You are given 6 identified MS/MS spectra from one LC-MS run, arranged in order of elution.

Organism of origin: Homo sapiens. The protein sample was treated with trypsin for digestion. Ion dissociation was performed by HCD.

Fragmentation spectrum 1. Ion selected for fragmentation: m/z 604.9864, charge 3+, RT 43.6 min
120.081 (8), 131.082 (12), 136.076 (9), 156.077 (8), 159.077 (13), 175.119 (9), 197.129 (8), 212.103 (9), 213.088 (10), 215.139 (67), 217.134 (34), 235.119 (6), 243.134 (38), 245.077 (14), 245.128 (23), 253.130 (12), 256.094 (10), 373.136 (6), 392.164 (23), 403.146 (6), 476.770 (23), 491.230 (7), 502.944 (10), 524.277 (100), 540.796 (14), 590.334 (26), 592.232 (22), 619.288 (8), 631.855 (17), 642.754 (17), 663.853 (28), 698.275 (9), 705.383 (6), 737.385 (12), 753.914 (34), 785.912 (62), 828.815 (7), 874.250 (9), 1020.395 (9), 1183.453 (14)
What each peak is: {"175.12": "y(1) +R", "476.77": "y(8) 2+", "540.80": "y(9) 2+ +Q", "590.33": "y(10) 2+ +V", "663.85": "y(11) 2+ +M[Oxidation]", "737.39": "y(12) 2+ +F", "785.91": "y(13) 2+ +P", "524.28": "y(13) 3+", "243.13": "b(2) +LE", "631.86": "y(11)-CH4SO 2+", "705.38": "y(12)-CH4SO 2+", "753.91": "y(13)-CH4SO 2+", "215.14": "a(2)", "392.16": "PFM[Oxidation] internal", "491.23": "PFM[Oxidation]V internal", "619.29": "PFM[Oxidation]VQ internal", "120.08": "imm F"}
Best match: LEPFM[Oxidation]VQPNPEARLR (very strong)

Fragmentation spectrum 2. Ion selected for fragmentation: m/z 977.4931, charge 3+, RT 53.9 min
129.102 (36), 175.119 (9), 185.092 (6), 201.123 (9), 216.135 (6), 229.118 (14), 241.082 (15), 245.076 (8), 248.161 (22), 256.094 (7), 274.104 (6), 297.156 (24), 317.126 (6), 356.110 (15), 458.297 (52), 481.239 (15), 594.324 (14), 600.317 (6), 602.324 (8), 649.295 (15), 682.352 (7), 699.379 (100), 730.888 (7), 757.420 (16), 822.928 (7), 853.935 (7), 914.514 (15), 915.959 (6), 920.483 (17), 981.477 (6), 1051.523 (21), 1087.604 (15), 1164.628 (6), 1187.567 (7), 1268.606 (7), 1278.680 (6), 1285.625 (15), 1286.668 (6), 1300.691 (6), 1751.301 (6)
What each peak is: {"248.16": "y(2) +TK", "458.30": "y(4) +PI", "757.42": "y(7) +NGQ", "920.48": "y(8) +Y", "1051.52": "y(9) +M", "1164.63": "y(10) +I", "682.35": "y(12) 2+ +AQ", "730.89": "y(13) 2+ +P", "822.93": "y(15) 2+ +PS", "317.13": "b(3) +MGQ", "600.32": "b(6) +LGL", "1285.63": "b(13)", "129.10": "y(1)-H2O", "1268.61": "b(13)-NH3", "297.16": "PAQ internal", "481.24": "PSPAQ internal", "594.32": "PSPAQI internal"}
Best match: MGQLGLGNQTDAVPSPAQIMYNGQPITK with an M+1 precursor (strong)

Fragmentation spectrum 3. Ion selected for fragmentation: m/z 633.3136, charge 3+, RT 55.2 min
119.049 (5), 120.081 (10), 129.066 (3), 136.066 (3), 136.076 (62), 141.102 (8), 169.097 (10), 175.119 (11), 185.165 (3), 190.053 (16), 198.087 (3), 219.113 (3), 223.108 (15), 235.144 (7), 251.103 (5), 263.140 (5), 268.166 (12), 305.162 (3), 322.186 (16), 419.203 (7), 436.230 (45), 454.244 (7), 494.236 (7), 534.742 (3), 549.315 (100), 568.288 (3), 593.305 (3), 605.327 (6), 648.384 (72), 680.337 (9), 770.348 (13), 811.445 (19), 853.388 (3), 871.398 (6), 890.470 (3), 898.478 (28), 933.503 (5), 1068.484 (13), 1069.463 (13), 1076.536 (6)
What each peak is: {"175.12": "y(1) +R", "322.19": "y(2) +F", "436.23": "y(3) +N", "549.32": "y(4) +L", "648.38": "y(5) +V", "811.45": "y(6) +Y", "898.48": "y(7) +S", "169.10": "b(2) +AP", "268.17": "b(3) +V", "454.24": "b(4) +W", "568.29": "b(5) +N", "770.35": "b(7) +SD", "871.40": "b(8) +T", "305.16": "y(2)-NH3", "419.20": "y(3)-NH3", "853.39": "b(8)-H2O", "1068.48": "b(10)-H2O", "1069.46": "b(10)-NH3", "141.10": "a(2)", "223.11": "SY-CO internal", "235.14": "YV-CO internal", "251.10": "SY internal", "263.14": "YV internal", "120.08": "imm F", "136.08": "imm Y"}
Best match: APVWNSDTQSYVLNFR with an M+1 precursor (strong)

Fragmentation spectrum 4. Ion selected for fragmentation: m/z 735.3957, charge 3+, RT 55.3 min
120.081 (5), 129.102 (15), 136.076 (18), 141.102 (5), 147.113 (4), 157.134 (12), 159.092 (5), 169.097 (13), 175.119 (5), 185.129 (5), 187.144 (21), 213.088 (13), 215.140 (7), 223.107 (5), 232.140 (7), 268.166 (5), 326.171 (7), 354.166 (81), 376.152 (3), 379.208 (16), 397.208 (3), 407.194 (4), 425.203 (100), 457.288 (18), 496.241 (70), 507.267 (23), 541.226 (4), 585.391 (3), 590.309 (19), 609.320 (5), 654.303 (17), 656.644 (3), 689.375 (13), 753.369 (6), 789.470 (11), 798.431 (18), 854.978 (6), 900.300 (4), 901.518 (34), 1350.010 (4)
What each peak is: {"147.11": "y(1) +K", "457.29": "y(4) +GPR", "585.39": "y(5) +K", "789.47": "y(7) +GF", "798.43": "y(14) 2+", "854.98": "y(15) 2+ +I", "354.17": "b(3) +[Gln->pyro-Glu]-QEL", "425.20": "b(4) +A", "496.24": "b(5) +A", "609.32": "b(6) +I", "129.10": "y(1)-H2O", "407.19": "b(4)-H2O", "213.09": "a(2)", "326.17": "a(3)", "397.21": "a(4)", "157.13": "LA-CO internal", "185.13": "LA internal", "120.08": "imm F", "136.08": "imm Y"}
Best match: [Gln->pyro-Glu]-QELAAISYETNVLGFKGPRK (strong)

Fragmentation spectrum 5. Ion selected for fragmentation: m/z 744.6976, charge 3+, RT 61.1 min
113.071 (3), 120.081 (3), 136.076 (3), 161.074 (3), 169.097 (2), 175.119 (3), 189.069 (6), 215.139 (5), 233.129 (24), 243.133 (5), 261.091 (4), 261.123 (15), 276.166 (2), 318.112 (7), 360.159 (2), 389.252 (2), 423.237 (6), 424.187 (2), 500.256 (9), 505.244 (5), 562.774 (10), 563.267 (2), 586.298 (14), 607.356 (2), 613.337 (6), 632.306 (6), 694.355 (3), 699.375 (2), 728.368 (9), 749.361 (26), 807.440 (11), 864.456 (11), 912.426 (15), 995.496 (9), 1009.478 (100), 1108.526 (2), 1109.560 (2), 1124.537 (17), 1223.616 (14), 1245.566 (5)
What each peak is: {"175.12": "y(1) +R", "276.17": "y(2) +T", "423.24": "y(3) +F", "586.30": "y(4) +Y", "749.36": "y(5) +Y", "912.43": "y(6) +Y", "1009.48": "y(7) +P", "505.24": "y(7) 2+", "169.10": "b(2) +PA", "694.36": "b(7)", "807.44": "b(8) +L", "864.46": "b(9) +G", "995.50": "b(10) +M", "1124.54": "b(11) +E", "562.77": "b(11) 2+", "1223.62": "b(12) +V", "161.07": "GM-CO internal", "189.07": "GM internal", "233.13": "PY-CO internal", "261.09": "ME internal", "261.12": "PY internal", "318.11": "GME internal", "360.16": "MEV internal", "424.19": "PYY internal", "120.08": "imm F", "136.08": "imm Y"}
Best match: PATSHSLLGMEVPYYYFTR (very strong)

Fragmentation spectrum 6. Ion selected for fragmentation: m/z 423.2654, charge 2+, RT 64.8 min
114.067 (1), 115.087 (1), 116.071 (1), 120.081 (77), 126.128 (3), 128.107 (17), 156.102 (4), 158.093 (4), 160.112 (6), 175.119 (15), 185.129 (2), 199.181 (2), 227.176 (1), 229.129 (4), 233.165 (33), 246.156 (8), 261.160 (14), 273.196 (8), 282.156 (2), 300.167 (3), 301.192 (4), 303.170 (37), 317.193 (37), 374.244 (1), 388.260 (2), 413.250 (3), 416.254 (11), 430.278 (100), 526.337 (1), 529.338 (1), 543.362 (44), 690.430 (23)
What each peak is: {"175.12": "y(1) +R", "246.16": "y(2) +A", "317.19": "y(3) +A", "430.28": "y(4) +L", "543.36": "y(5) +L", "690.43": "y(6) +F", "156.10": "b(1) +[Acetyl]-I", "303.17": "b(2) +F", "416.25": "b(3) +L", "529.34": "b(4) +L", "158.09": "y(1)-NH3", "229.13": "y(2)-NH3", "300.17": "y(3)-NH3", "413.25": "y(4)-NH3", "526.34": "y(5)-NH3", "128.11": "a(1)", "388.26": "a(3)", "185.13": "LA internal", "199.18": "LL-CO internal", "227.18": "LL internal", "233.17": "FL-CO internal", "261.16": "FL internal", "374.24": "FLL internal", "120.08": "imm F"}
Best match: [Acetyl]-IFLLAAR (very strong)